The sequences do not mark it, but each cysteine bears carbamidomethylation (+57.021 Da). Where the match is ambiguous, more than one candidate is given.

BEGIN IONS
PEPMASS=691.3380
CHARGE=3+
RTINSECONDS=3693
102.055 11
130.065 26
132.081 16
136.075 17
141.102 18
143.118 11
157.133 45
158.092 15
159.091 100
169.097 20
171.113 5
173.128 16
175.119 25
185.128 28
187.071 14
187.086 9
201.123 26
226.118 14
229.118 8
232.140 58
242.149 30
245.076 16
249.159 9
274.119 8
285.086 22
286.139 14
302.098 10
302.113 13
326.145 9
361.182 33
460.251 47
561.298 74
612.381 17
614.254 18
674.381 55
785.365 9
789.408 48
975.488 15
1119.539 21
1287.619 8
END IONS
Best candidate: ALGLDEGEPAGSWDLTVEGR (99%)
PTMs: none; Calculated monoisotopic mass: 2070.9858 Da; Precursor mass error: +3.1 ppm; Explained intensity: 87%; Bond coverage: 12 of 19; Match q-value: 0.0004; Protein: Carboxypeptidase N subunit 2 (Cpn2, Q9DBB9)
Ion assignments: {"E immonium": 102.06, "PA-CO internal": 141.10, "LG-CO internal": 143.12, "a2": 157.13, "y1-NH3": 158.09, "W immonium": 159.09, "PA internal": 169.10, "LG internal": 171.11, "TV-CO internal": 173.13, "y1": 175.12, "b2": 185.13, "EG internal": 187.07, "TV internal": 201.12, "PAG internal": 226.12, "LD internal": 229.12, "y2": 232.14, "b3": 242.15, "DE internal": 245.08, "SW internal": 274.12, "GLD internal": 286.14, "DEG internal": 302.10, "WD internal": 302.11, "y3": 361.18, "y4": 460.25, "y5": 561.30, "PAGSWD internal": 614.25, "y6": 674.38, "b8": 785.37, "y7": 789.41, "y8": 975.49, "y10": 1119.54, "y12": 1287.62}

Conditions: The sample was taken from Mus musculus. The sample: strain: CD1; material: plasma; extract: heparin-bound fraction; health: normal pancreas. Protease for the digest: trypsin. Recorded on Q Exactive.